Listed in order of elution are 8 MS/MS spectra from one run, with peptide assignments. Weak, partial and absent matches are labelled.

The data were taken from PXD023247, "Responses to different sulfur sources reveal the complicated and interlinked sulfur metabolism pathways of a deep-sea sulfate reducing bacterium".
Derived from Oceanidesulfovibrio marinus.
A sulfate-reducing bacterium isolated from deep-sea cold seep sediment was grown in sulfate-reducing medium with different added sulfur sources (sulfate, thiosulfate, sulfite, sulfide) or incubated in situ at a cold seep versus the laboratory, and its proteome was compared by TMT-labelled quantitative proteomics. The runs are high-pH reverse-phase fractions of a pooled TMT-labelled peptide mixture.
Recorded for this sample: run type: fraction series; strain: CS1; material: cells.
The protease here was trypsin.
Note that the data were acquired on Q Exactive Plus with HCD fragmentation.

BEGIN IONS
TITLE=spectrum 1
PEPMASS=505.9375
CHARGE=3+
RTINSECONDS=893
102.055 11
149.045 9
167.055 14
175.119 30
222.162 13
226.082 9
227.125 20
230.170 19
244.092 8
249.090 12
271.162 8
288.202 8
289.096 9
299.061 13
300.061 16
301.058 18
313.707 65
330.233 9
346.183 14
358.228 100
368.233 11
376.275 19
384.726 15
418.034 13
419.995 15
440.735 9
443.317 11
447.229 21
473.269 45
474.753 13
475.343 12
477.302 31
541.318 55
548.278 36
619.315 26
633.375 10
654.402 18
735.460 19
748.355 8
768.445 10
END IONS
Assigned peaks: -
Top hit: unknown

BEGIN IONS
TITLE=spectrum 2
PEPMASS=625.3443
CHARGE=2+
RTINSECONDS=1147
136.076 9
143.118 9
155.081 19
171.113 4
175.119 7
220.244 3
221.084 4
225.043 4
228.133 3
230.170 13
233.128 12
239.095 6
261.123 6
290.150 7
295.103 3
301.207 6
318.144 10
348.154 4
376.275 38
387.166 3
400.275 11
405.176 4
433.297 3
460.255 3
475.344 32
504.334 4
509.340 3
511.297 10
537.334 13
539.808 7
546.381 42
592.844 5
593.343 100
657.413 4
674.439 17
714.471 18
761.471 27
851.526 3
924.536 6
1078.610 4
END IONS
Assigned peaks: 593.343: prec-CH4SO++, 230.170: tag ion, 175.119: y1
Top hit: [+229.1629]-TVAENLAM[+15.9949]R
ID confidence: 0.30
Next best: none of these (0.70)
Apparently also in the isolation window: [+229.1629]-AVHPLAGK[+229.1629], 2+, precursor 625.90. Ions: 376.275: y1, 400.275: b2, 433.297: y2, 504.334: y3, 537.334: b3, 714.471: y5, 851.526: y6

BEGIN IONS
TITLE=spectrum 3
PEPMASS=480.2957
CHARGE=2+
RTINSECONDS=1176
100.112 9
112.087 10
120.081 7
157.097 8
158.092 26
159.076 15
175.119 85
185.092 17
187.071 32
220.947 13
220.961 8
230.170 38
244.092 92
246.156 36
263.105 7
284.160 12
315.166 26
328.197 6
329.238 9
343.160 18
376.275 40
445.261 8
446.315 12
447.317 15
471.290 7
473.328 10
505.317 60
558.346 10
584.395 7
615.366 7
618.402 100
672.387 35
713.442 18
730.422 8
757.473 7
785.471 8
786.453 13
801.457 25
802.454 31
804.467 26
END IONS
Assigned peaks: 175.119: y1, 230.170: tag ion, 672.387: b6, 315.166: int. SLGG, 158.092: y1-NH3, 558.346: b4, 112.087: imm(R-NH3), 445.261: b3, 785.471: b7, 471.290: prec-H2O++, 757.473: a7, 615.366: b5, 328.197: y3-NH3
Top hit: [+229.1629]-GASLGGIR
ID confidence: 0.80
Next best: none of these (0.20)

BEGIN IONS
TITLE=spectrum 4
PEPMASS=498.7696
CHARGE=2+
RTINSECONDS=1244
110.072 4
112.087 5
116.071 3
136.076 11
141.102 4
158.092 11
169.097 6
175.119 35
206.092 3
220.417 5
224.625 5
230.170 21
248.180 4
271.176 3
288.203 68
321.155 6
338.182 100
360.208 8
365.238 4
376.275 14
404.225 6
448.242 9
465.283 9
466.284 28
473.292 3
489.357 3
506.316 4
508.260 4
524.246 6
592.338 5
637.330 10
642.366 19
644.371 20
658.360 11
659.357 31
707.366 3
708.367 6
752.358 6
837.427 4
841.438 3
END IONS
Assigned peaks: -
Top hit: unidentified

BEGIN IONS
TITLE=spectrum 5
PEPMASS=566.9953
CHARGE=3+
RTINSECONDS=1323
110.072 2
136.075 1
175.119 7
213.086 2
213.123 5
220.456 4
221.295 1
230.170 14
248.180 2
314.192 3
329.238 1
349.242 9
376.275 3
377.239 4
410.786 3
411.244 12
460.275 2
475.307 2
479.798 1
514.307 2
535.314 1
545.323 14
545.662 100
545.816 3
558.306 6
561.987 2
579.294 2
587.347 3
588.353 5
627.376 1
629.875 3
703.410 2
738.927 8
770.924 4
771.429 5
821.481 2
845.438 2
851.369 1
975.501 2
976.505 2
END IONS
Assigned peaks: 545.662: prec-CH4SO+++, 230.170: tag ion, 349.242: a1, 588.353: y6++, 377.239: b1, 376.275: y1, 410.786: y3++, 475.307: y4++, 460.275: b2-CH4SO
Top hit: [+229.1629]-FM[+15.9949]PEESK[+229.1629]K[+229.1629]
ID confidence: 0.80
Next best: none of these (0.20)

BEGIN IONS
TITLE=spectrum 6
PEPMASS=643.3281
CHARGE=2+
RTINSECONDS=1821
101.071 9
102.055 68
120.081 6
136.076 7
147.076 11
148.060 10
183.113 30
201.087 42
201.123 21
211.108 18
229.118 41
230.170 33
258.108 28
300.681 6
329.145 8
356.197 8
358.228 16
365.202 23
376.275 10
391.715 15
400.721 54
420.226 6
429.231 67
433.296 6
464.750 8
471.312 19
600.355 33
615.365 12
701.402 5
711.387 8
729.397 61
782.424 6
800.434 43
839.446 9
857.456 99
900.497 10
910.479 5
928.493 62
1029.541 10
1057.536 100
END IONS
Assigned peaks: -
Top hit: unknown

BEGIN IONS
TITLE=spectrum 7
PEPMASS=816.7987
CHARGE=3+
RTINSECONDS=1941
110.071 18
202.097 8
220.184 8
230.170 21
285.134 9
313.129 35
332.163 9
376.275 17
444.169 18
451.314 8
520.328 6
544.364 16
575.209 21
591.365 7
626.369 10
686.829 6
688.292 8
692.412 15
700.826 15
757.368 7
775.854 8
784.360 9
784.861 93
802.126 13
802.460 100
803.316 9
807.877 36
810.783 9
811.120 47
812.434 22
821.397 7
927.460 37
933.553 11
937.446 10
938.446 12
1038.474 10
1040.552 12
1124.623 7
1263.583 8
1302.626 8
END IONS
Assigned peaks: -
Top hit: not identified

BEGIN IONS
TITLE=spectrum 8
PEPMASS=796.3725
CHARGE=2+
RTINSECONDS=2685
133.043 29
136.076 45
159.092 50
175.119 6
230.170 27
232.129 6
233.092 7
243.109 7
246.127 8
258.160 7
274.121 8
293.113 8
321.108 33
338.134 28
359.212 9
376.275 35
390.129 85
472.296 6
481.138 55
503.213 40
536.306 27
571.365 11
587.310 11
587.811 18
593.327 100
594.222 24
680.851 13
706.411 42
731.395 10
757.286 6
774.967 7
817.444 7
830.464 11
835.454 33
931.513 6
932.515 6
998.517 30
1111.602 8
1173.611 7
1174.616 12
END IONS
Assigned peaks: -
Top hit: unassigned